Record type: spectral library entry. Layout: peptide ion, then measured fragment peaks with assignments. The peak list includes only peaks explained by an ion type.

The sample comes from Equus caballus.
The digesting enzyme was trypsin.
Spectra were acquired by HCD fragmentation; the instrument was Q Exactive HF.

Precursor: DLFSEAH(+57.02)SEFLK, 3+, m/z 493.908
120.081 51 Imm-F
129.102 13 y1-H2O
130.086 13 y1-NH3
147.113 19 y1
201.123 100 a2
207.113 6 FS-CO internal
229.118 13 b2
235.107 5 FS internal
260.196 6 y2
364.150 3 FSE internal
444.732 5 y7²⁺
482.196 4 SEAH(+57.02) internal
509.252 3 y8²⁺
552.768 16 y9²⁺
623.338 6 y5
626.302 12 y10²⁺
817.422 5 y6
888.456 5 y7
1017.500 3 y8
Confidence: probable